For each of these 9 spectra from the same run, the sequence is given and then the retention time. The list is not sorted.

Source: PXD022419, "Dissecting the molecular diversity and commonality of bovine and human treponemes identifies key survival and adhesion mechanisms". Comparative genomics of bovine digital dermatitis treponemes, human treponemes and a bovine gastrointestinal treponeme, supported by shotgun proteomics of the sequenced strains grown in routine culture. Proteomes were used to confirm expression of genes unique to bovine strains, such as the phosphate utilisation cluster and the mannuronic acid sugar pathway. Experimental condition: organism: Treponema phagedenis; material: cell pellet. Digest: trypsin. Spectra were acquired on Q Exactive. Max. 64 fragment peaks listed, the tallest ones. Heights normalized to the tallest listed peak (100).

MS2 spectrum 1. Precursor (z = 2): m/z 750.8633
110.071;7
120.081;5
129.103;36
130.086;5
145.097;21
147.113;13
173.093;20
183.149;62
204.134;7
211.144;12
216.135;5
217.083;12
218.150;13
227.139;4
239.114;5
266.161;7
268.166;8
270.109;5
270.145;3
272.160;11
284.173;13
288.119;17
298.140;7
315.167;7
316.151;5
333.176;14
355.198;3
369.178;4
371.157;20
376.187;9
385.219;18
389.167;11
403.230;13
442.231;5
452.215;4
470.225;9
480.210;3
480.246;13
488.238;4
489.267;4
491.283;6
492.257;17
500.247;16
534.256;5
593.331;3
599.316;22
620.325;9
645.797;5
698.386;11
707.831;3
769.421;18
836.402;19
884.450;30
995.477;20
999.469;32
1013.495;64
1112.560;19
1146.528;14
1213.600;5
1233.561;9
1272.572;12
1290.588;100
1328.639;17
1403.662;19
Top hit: TADTVEDAVVDTHK 99%
Fragment matches:
m/z 1013.495: y9
m/z 129.103: y1-H2O
m/z 884.450: y8
m/z 599.316: y5
m/z 145.097: a2
m/z 995.477: y9-H2O
m/z 371.157: b4-H2O
m/z 173.093: b2
m/z 1112.560: y10
m/z 385.219: y3
m/z 769.421: y7
m/z 1328.639: y12
m/z 288.119: b3
m/z 500.247: y4
m/z 284.173: y2
m/z 147.113: y1
m/z 217.083: internal-DT
m/z 389.167: b4
m/z 698.386: y6
m/z 470.225: b5-H2O
m/z 298.140: internal-DTV-H2O
m/z 266.161: y2-H2O
m/z 110.071: imm. H
m/z 1213.600: y11
m/z 239.114: internal-TH
m/z 130.086: y1-NH3
m/z 270.109: b3-H2O
m/z 316.151: internal-DTV
m/z 488.238: b5
Eluted at 32.5 min

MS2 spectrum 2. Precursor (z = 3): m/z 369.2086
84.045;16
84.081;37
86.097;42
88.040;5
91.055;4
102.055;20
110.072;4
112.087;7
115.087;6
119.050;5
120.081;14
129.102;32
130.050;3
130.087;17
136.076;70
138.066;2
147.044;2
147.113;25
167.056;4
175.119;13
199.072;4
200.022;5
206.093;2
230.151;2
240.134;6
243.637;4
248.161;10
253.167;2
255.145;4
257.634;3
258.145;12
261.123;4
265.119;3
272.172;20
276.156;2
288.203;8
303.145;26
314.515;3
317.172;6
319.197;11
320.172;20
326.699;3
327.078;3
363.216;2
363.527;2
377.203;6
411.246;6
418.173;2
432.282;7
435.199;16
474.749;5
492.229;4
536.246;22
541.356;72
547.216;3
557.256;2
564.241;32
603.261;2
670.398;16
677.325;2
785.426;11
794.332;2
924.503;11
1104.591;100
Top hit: EKTSEVIATK 99%
Fragment matches:
m/z 86.097: imm. L/I
m/z 84.081: imm. K-NH3
m/z 129.102: y1-H2O
m/z 147.113: y1
m/z 102.055: a1
m/z 130.087: y1-NH3
m/z 84.045: imm. E-H2O
m/z 258.145: b2
m/z 319.197: y3
m/z 248.161: y2
m/z 432.282: y4
m/z 240.134: b2-H2O
m/z 557.256: b5-H2O
m/z 230.151: a2
Likely co-fragmented peptide: YRDEIRPR, charge 3, m/z 368.87; its peaks: y1 175.119, y2 272.172, b2 320.172, b3 435.199, y4 541.356, b4 564.241, y5 670.398, b5 677.325, y6 785.426
Eluted at 18.1 min

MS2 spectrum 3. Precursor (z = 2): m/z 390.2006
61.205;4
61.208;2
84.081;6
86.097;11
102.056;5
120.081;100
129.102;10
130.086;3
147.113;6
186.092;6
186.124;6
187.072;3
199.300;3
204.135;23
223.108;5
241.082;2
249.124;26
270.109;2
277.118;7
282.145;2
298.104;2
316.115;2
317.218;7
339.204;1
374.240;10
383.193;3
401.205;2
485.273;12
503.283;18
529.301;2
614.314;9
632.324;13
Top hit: FEEGLGK 99%
Fragment matches:
m/z 120.081: imm. F
m/z 249.124: a2
m/z 204.135: y2
m/z 503.283: y5
m/z 632.324: y6
m/z 485.273: y5-H2O
m/z 86.097: imm. L/I
m/z 374.240: y4
m/z 129.102: y1-H2O
m/z 614.314: y6-H2O
m/z 277.118: b2
m/z 317.218: y3
m/z 186.124: y2-H2O
m/z 147.113: y1
m/z 84.081: imm. K-NH3
m/z 102.056: imm. E
m/z 130.086: y1-NH3
m/z 187.072: internal-EG
m/z 316.115: internal-EEG
m/z 298.104: internal-EEG-H2O
Eluted at 27.5 min

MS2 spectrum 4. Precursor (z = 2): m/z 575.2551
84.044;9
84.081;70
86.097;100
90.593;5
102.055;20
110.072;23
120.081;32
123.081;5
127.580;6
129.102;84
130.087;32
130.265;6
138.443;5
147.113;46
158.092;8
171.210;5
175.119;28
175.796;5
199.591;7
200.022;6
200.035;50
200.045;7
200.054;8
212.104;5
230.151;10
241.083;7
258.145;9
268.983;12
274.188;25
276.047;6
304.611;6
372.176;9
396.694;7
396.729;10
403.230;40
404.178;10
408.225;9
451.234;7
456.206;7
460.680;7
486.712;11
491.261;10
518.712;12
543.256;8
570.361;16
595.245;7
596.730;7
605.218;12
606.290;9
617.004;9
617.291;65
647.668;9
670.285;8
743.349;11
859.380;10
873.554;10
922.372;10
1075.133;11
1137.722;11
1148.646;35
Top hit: INDHDM(ox)NFK 99%
Fragment matches:
m/z 86.097: imm. L/I
m/z 129.102: y1-H2O
m/z 84.081: imm. K-NH3
m/z 147.113: y1
m/z 130.087: y1-NH3
m/z 120.081: imm. F
m/z 110.072: imm. H
m/z 518.712: y8++
m/z 743.349: y6-CH4SO
m/z 486.712: y8-CH4SO++
m/z 922.372: y7
m/z 404.178: y6++
m/z 491.261: y4-CH4SO
m/z 372.176: y6-CH4SO++
m/z 606.290: y5-CH4SO
m/z 408.225: y3
m/z 670.285: y5
m/z 543.256: p-CH4SO++
m/z 595.245: b5
Eluted at 18.9 min

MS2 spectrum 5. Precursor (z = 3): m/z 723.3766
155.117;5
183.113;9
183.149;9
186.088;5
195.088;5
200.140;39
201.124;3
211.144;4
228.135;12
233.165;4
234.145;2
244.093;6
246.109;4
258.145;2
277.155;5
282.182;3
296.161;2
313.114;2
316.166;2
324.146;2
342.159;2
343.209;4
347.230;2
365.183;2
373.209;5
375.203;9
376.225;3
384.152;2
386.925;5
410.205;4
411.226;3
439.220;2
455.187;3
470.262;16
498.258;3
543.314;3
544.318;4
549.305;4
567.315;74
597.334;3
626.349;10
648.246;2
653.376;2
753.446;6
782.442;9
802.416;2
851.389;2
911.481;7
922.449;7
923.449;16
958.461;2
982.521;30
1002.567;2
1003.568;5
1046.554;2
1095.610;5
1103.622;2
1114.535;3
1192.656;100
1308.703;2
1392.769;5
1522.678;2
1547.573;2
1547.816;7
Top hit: NLFDQSASLPIAESKPPPEK 99%
Fragment matches:
m/z 1192.656: y11
m/z 567.315: y5
m/z 200.140: a2
m/z 982.521: y9
m/z 470.262: y4
m/z 228.135: b2
m/z 626.349: internal-PIAESK
m/z 183.113: internal-SL-H2O
m/z 782.442: y7
m/z 183.149: internal-LP-CO
m/z 375.203: b3
m/z 911.481: y8
m/z 244.093: internal-DQ
m/z 1095.610: y10
m/z 1392.769: y13
m/z 373.209: y3
m/z 549.305: y5-H2O
m/z 246.109: internal-SAS
m/z 211.144: internal-LP
m/z 282.182: internal-PIA
m/z 411.226: internal-PIAE
m/z 201.124: internal-SL
m/z 498.258: internal-PIAES
m/z 958.461: b9-H2O
m/z 258.145: y2-H2O
m/z 653.376: y12++
Eluted at 52.5 min

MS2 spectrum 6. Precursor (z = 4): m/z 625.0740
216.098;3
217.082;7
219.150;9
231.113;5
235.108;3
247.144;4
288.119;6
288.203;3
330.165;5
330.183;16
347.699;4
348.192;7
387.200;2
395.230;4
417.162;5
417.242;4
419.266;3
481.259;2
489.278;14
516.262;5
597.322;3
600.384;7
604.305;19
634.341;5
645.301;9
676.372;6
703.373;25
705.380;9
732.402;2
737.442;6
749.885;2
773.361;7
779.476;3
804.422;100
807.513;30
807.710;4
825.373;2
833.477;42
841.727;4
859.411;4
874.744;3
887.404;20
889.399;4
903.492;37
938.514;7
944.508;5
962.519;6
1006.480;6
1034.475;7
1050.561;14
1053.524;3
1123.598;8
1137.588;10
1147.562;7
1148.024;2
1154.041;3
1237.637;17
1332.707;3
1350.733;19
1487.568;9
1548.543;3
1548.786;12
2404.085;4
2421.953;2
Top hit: RMDLEQNFIINGQNSHGLIAAR 99%
Fragment matches:
m/z 887.404: b7
m/z 1350.733: y13
m/z 1237.637: y12
m/z 645.301: b5
m/z 1123.598: y11
m/z 1034.475: b8
m/z 938.514: y9
m/z 773.361: b6
m/z 1147.562: b9
m/z 600.384: y6
m/z 737.442: y7
m/z 1006.480: a8
m/z 516.262: b4
m/z 859.411: a7
m/z 1332.707: y13-H2O
m/z 732.402: y14++
Likely co-fragmented peptide: LSFVTVDSNLR, charge 2, m/z 625.84; its peaks: y2 288.203, b3 348.192, y4 489.278, y5 604.305, y6 703.373, y7 804.422, y8 903.492, y9 1050.561, y10 1137.588
Eluted at 52.9 min

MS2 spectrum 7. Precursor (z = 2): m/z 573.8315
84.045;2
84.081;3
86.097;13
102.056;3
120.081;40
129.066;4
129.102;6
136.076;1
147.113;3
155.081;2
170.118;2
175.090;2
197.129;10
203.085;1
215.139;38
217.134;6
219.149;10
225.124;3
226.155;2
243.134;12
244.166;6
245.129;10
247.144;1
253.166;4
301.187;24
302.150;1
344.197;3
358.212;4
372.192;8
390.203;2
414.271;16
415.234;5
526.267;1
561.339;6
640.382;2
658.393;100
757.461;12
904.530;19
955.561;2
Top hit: EIFVPFIGPK 99%
Fragment matches:
m/z 658.393: y6
m/z 120.081: imm. F
m/z 215.139: a2
m/z 301.187: y3
m/z 904.530: y8
m/z 414.271: y4
m/z 86.097: imm. L/I
m/z 243.134: b2
m/z 757.461: y7
m/z 219.149: internal-FV-CO
m/z 197.129: internal-VP
m/z 245.129: internal-PF
m/z 372.192: b3-H2O
m/z 244.166: y2
m/z 217.134: internal-PF-CO
m/z 561.339: y5
m/z 129.102: y1-H2O
m/z 415.234: internal-PFIG
m/z 358.212: internal-PFI
m/z 225.124: b2-H2O
m/z 344.197: internal-FVP
m/z 84.081: imm. K-NH3
m/z 147.113: y1
m/z 102.056: a1
m/z 390.203: b3
m/z 84.045: imm. E-H2O
m/z 226.155: y2-H2O
m/z 155.081: internal-GP
m/z 247.144: internal-FV
Eluted at 66.3 min

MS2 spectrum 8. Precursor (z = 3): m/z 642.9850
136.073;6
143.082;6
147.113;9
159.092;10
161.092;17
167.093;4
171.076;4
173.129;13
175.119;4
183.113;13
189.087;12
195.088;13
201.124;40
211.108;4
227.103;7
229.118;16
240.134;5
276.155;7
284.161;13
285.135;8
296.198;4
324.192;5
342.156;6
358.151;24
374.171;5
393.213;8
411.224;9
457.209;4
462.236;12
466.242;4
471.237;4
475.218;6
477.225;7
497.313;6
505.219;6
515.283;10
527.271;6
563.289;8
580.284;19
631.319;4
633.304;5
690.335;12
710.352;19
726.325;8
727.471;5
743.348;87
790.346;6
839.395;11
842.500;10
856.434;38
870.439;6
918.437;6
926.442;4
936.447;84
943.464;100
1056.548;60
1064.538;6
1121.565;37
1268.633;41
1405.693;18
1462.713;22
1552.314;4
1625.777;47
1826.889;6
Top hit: TSIYGHFGKPEFTWEK 99%
Fragment matches:
m/z 936.447: y7
m/z 1625.777: y13
m/z 1268.633: y10
m/z 1121.565: y9
m/z 358.151: internal-YGH
m/z 1462.713: y12
m/z 710.352: y5
m/z 1405.693: y11
m/z 161.092: a2
m/z 284.161: b3-H2O
m/z 189.087: b2
m/z 462.236: y3
m/z 839.395: y6
m/z 159.092: imm. W
m/z 147.113: y1
m/z 563.289: y4
m/z 276.155: y2
m/z 790.346: internal-PEFTWE
m/z 505.219: internal-YGHF
m/z 342.156: internal-GHF
m/z 1064.538: y8
m/z 136.073: imm. Y
m/z 475.218: internal-PEFT
m/z 918.437: y7-H2O
m/z 374.171: internal-PEF
m/z 471.237: internal-IYGH
m/z 171.076: b2-H2O
Likely co-fragmented peptide: EVLSIYNQYR, charge 2, m/z 642.83; its peaks: y1 175.119, b2 229.118, y3 466.242, y4 580.284, y5 743.348, y6 856.434, y7 943.464, y8 1056.548
Eluted at 47.9 min

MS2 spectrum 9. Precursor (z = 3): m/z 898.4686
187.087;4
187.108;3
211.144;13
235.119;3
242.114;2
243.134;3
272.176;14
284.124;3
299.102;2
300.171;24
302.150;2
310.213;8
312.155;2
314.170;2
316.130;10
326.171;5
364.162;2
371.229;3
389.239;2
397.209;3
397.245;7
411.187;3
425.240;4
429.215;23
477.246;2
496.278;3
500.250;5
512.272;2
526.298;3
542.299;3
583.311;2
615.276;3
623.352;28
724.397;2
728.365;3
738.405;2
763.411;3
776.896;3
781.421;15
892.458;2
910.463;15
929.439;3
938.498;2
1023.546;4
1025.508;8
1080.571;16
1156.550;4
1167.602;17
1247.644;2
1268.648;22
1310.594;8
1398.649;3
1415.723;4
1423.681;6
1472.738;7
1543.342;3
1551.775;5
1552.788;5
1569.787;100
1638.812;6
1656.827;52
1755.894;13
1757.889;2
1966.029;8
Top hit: IWELADPIVSPGFTSGLEGTPHELK 99%
Fragment matches:
m/z 1569.787: y15
m/z 1656.827: y16
m/z 623.352: y5
m/z 300.171: b2
m/z 429.215: b3
m/z 1268.648: y12
m/z 1167.602: y11
m/z 1080.571: y10
m/z 910.463: y8
m/z 781.421: y7
m/z 272.176: a2
m/z 211.144: internal-PI
m/z 1755.894: y17
m/z 316.130: internal-WE
m/z 1966.029: y19
m/z 310.213: internal-PIV
m/z 397.245: internal-PIVS
m/z 1472.738: y14
m/z 1638.812: y16-H2O
m/z 500.250: internal-WELA
m/z 1552.788: y15-H2O M+1
m/z 326.171: internal-DPI
m/z 1551.775: y15-H2O
m/z 1023.546: y9
m/z 425.240: internal-DPIV
m/z 1415.723: y13
m/z 235.119: internal-PH
m/z 728.365: b6
m/z 187.108: internal-VS
m/z 371.229: y3-H2O
m/z 397.209: internal-LADP
m/z 243.134: internal-EL
m/z 284.124: internal-ADP
m/z 526.298: y4
m/z 763.411: y7-H2O
m/z 542.299: b4
m/z 302.150: internal-PGF
m/z 892.458: p-H2O+++
m/z 389.239: y3
m/z 242.114: internal-SPG
m/z 938.498: b8
m/z 512.272: y9++
m/z 364.162: internal-PHE
m/z 314.170: internal-ELA
m/z 477.246: internal-PHEL
m/z 724.397: y6
Eluted at 69.6 min